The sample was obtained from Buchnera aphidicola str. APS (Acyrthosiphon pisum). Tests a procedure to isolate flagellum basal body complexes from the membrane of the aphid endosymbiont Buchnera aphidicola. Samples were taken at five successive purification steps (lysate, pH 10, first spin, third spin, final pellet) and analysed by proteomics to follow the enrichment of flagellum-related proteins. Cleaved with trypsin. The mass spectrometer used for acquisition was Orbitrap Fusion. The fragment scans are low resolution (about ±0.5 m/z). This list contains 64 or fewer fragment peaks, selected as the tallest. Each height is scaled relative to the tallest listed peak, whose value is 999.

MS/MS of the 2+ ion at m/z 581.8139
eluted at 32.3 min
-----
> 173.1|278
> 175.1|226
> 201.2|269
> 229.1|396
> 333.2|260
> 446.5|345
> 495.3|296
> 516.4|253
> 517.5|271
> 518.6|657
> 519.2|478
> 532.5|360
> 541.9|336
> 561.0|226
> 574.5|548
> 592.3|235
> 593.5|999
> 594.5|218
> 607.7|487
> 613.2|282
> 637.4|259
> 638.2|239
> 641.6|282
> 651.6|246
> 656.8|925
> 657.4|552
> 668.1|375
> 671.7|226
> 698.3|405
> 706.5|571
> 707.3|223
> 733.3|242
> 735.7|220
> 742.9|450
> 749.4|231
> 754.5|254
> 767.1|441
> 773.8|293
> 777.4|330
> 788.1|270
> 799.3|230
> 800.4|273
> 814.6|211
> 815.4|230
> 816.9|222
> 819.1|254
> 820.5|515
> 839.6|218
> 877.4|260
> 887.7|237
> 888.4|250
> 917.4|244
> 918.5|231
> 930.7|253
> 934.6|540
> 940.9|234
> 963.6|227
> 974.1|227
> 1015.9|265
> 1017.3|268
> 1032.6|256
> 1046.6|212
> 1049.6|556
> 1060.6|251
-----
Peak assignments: y1 +R at 175.1, y3 +AS at 333.2, y4 +L at 446.5, y5 +F at 593.5, y6 +L at 706.5, y7 +N at 820.5, y8 +N at 934.6, y9 +D at 1049.6, b2 +ID at 229.1, a2 at 201.2, y5 iso1 at 594.5
Proposed sequence: IDNNLFLASR
Confidence in the match: near certain
Molecular formula: C51H83N15O16
Calculated monoisotopic mass: 1161.6142 Da
Error: -0.8 ppm
Protein: Large ribosomal subunit protein uL4 (rplD, P57590)
Position in protein: 153-162
Measured neutral mass: 1161.613 Da
Residues the ladder does not order: A8-S9